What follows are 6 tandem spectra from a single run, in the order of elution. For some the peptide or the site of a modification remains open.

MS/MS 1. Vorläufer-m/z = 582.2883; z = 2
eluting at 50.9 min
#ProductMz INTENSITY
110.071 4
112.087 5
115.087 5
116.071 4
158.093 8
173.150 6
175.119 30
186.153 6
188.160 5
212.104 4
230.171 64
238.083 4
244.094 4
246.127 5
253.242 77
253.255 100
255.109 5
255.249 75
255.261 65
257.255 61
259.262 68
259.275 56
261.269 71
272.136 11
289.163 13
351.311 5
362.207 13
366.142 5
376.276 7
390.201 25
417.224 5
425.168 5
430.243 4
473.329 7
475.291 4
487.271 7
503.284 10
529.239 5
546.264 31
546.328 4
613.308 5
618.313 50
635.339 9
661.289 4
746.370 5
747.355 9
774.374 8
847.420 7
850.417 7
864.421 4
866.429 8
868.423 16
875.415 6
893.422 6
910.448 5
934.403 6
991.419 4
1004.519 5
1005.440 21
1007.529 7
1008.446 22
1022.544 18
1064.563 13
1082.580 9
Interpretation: [+229.1629]-C[+57.0215]LDQQ[+0.9840]NR
Reliability: 50%
Not ruled out: [+229.1629]-C[+57.0215]LDQ[+0.9840]QNR 50%
These differ only in where the modification sits.
Peak identities (first sequence):
- imm. R-NH3, 112.087
- y1-NH3, 158.093
- y1, 175.119
- tag ion, 230.171
- y2-NH3, 272.136
- y2, 289.163
- a1, 362.207
- b1, 390.201
- a2, 475.291
- b2, 503.284
- y4-NH3, 529.239
- y4, 546.264
- b3, 618.313
- y5, 661.289
- b4, 746.370
- y6, 774.374
- a5, 847.420
- b5, 875.415

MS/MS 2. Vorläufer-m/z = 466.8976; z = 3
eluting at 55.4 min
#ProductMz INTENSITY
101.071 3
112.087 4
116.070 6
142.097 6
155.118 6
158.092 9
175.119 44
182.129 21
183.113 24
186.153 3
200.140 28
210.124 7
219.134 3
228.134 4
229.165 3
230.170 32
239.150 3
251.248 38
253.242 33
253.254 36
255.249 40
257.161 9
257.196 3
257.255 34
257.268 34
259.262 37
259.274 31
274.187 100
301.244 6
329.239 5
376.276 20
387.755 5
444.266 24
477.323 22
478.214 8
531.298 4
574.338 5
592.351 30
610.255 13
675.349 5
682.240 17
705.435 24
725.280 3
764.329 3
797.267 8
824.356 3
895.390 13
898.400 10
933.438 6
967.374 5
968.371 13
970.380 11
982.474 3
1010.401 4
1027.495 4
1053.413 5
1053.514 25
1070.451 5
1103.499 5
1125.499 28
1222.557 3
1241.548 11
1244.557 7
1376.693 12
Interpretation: [+229.1629]-VDSSGAGQGDVR with a sodium ion in place of a proton (+21.982 Da); the site is not settled
Reliability: 90%
Peak identities:
- imm. Q, 101.071
- imm. R-NH3, 112.087
- y1-NH3, 158.092
- y1, 175.119
- tag ion, 230.170
- y2-NH3, 257.161
- y2, 274.187
- a1, 301.244
- b1, 329.239
- b2, 444.266
- y10^2+, 478.214
- b3, 531.298
- b5, 675.349
- y8-NH3, 764.329
- y11-NH3, 1053.413
- y11, 1070.451
- b10, 1125.499

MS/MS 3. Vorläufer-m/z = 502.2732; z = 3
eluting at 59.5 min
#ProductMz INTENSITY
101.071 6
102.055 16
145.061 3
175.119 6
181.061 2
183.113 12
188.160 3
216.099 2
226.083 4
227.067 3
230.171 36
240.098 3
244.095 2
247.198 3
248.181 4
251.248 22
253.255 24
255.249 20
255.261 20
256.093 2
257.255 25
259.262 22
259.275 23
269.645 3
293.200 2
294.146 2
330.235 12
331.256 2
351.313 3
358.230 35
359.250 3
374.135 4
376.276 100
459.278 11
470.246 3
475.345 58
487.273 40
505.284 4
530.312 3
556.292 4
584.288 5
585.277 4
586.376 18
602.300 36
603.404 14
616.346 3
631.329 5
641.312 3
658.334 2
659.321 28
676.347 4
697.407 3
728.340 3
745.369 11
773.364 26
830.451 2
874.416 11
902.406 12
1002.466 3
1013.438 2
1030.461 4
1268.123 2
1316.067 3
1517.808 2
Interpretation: [+229.1629]-QEN[+0.9840]GNEQVK[+229.1629]
Reliability: 99%
Peak identities:
- imm. Q, 101.071
- imm. E, 102.055
- int NE-CO, 216.099
- int NE-H2O, 226.083
- tag ion, 230.171
- int NE, 244.095
- a1, 330.235
- b1, 358.230
- y1-NH3, 359.250
- y1, 376.276
- a2, 459.278
- b2-NH3, 470.246
- y2, 475.345
- b2, 487.273
- b3-H2O, 584.288
- b3-NH3, 585.277
- y3-NH3, 586.376
- b3, 602.300
- y3, 603.404
- a4, 631.329
- b4-H2O, 641.312
- b4, 659.321
- a5, 745.369
- b5, 773.364
- a6, 874.416
- b6, 902.406
- a7, 1002.466
- b7-NH3, 1013.438
- b7, 1030.461

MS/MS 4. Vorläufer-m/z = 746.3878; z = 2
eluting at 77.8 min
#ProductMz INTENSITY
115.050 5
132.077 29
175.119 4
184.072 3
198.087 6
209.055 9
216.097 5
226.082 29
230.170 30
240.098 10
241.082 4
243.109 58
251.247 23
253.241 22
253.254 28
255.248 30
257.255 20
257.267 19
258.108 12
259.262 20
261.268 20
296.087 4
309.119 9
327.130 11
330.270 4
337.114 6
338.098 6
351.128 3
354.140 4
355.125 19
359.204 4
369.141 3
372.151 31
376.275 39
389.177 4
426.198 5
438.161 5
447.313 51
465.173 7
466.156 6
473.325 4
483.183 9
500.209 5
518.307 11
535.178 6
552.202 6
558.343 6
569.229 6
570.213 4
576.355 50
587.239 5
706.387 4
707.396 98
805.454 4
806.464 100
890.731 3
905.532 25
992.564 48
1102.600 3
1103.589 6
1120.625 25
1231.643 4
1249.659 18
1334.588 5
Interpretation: NQEQSVVMEAK[+229.1629]
Reliability: 99%
Peak identities:
- int QS-H2O, 198.087
- int QS, 216.097
- b2-NH3, 226.082
- tag ion, 230.170
- int QE-H2O, 240.098
- b2, 243.109
- int QE, 258.108
- b3-H2O, 354.140
- b3-NH3, 355.125
- b3, 372.151
- y1, 376.275
- y2, 447.313
- b4-NH3, 483.183
- b4, 500.209
- y3-H2O, 558.343
- b5-H2O, 569.229
- b5-NH3, 570.213
- y3, 576.355
- b5, 587.239
- y4, 707.396
- y5, 806.464
- y6, 905.532
- y7, 992.564
- y8-NH3, 1103.589
- y8, 1120.625
- y9-H2O, 1231.643
- y9, 1249.659

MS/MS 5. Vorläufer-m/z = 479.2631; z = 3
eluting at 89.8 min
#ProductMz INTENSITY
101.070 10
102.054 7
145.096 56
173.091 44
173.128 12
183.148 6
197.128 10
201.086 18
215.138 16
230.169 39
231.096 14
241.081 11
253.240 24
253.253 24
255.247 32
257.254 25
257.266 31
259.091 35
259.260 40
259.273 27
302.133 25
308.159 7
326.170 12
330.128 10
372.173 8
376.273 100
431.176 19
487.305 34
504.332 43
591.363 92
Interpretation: TAEELTSLSQK[+229.1629]
Reliability: 99%
Peak identities:
- imm. Q, 101.070
- imm. E, 102.054
- a2, 145.096
- b2, 173.091
- int LT-H2O, 197.128
- int AE, 201.086
- int LT, 215.138
- tag ion, 230.169
- int EE-CO, 231.096
- int EE-H2O, 241.081
- int EE, 259.091
- b3, 302.133
- int AEE, 330.128
- int EEL, 372.173
- y1, 376.273
- b4, 431.176
- y2-NH3, 487.305
- y2, 504.332
- y3, 591.363

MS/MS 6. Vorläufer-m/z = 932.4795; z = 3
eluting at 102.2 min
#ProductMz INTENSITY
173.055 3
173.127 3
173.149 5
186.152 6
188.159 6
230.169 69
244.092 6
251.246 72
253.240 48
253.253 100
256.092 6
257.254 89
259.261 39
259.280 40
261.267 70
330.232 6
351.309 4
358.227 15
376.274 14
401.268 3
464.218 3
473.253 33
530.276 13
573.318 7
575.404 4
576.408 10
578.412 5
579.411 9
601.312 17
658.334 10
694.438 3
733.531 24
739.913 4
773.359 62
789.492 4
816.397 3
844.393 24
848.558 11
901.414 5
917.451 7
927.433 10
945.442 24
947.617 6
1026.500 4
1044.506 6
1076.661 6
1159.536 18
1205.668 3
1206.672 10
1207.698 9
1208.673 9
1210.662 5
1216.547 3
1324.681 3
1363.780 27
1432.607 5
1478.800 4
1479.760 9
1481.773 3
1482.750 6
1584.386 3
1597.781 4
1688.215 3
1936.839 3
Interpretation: [+229.1629]-QDGAGDATVN[+0.9840]GTN[+0.9840]GVMEVDK[+229.1629]K[+229.1629]
Reliability: 99%
Peak identities:
- tag ion, 230.169
- int DGA, 244.092
- a1, 330.232
- b1, 358.227
- y1, 376.274
- b2, 473.253
- b3, 530.276
- a4, 573.318
- b4, 601.312
- b5, 658.334
- y2, 733.531
- y9^2+, 739.913
- b6, 773.359
- a7, 816.397
- b7, 844.393
- y3, 848.558
- a8, 917.451
- b8-H2O, 927.433
- b8, 945.442
- y4, 947.617
- b9-H2O, 1026.500
- b9, 1044.506
- y5, 1076.661
- b10, 1159.536
- y6, 1207.698
- b11, 1216.547
- y8, 1363.780
- b13, 1432.607
- y9, 1478.800

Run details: Species sampled: Mytilus galloprovincialis. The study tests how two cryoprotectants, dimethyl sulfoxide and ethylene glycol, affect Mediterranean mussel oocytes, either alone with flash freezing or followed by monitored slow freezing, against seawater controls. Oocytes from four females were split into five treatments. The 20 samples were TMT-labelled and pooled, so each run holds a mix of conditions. Recorded for this sample: material: oocytes; multiplexed conditions: seawater control, DMSO 1.5 M, ethylene glycol 1.5 M, each cryoprotectant with flash freezing or monitored slow freezing; fraction: 1. The digesting enzyme was trypsin. Instrument used: LTQ Orbitrap Elite.